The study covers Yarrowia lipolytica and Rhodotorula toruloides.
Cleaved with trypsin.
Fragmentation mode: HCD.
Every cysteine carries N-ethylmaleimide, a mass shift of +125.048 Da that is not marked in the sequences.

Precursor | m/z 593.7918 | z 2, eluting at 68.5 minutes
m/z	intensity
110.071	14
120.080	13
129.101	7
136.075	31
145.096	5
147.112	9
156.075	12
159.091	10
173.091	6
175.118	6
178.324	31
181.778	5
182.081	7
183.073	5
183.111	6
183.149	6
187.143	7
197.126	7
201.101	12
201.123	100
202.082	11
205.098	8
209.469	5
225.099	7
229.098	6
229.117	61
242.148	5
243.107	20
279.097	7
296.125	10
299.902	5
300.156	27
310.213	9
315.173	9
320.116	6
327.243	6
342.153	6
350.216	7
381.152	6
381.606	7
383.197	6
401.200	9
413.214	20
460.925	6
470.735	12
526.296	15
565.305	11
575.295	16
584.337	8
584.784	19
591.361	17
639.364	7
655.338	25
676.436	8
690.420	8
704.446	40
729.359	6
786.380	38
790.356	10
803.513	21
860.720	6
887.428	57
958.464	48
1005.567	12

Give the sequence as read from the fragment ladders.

Precursor record: m/z 593.7918 | charge 2+ | neutral mass 1185.569 Da.

Here is the y series, read from the C-terminus and starting from water plus a proton (19.018):
y1 156.075: +137.057 = H
y2 243.107: +87.032 = S
y4 413.214: +170.107 = a gap (could be A + V, or G + L/I, in either order)
y5 526.296: +113.082 = L/I
y6 655.338: +129.042 = E
y7 786.380: +131.042 = M
y8 887.428: +101.048 = T
y9 958.464: +71.036 = A
From the end of the y ladder to the whole peptide (MH+): 228.11 = a gap (could be D + L/I, or E + V, or M + P, in either order)

b fragments, read from the N-terminus, starting with one proton (1.007):
b2 229.117: +228.110 = a gap (could be D + L/I, or E + V, or M + P, in either order)
b3 300.156: +71.039 = A
b4 401.200: +101.044 = T

What the steps support is [228.110 Da]ATMEL[170.107 Da]SH; they leave the rest open. L stands for leucine or isoleucine, which have the same mass.

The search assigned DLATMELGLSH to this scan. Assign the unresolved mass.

- DL: calculated 228.111, observed 228.110
- GL: calculated 170.106, observed 170.107
Total: 1185.570 Da calculated, 1185.569 Da from the precursor.

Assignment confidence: 99%
Fragment annotation: 110.07: imm(H), 145.10: AT-CO internal, 156.08: y1, 173.09: AT internal, 201.12: a2, 225.10: y2-H2O, 229.12: b2, 243.11: y2, 300.16: b3, 383.20: b4-H2O, 401.20: b4, 413.21: y4, 470.74: y9-H2O 2+, 526.30: y5, 584.78: precursor-H2O 2+, 655.34: y6, 786.38: y7, 887.43: y8, 958.46: y9